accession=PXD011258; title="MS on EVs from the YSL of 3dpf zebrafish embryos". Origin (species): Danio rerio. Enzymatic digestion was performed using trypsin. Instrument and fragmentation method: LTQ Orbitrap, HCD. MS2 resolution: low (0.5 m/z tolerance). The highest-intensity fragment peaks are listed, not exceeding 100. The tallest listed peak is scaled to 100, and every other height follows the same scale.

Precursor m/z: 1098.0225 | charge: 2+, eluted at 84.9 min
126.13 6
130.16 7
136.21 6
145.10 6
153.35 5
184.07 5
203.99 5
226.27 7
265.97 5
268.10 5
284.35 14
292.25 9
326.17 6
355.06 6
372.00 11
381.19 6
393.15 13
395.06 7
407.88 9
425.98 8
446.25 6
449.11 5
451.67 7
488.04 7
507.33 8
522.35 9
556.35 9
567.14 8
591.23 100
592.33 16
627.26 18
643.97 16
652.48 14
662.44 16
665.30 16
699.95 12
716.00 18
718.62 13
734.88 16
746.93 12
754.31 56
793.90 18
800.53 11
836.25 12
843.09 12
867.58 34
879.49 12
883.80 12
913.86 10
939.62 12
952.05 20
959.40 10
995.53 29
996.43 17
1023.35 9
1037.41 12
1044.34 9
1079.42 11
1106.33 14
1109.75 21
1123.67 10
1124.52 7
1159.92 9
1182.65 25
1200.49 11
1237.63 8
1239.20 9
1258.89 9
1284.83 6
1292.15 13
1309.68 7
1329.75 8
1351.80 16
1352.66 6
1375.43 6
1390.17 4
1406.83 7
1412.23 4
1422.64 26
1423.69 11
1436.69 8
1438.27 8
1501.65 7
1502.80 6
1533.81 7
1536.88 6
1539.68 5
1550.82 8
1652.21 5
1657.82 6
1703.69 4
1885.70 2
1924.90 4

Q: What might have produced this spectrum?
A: DGVGSQTQADLQGALYPTSMR
Confidence in the match: confident

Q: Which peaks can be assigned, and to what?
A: [(145.10, "a2"), (393.15, "y3"), (591.23, "y5"), (592.33, "y5 13C"), (627.26, "b7-H2O"), (754.31, "y6"), (867.58, "y7"), (959.40, "b10"), (995.53, "y9"), (996.43, "y9 13C"), (1123.67, "y10"), (1124.52, "y10 13C"), (1200.49, "b12"), (1351.80, "y12"), (1352.66, "y12 13C"), (1422.64, "y13"), (1533.81, "y14-NH3"), (1550.82, "y14")]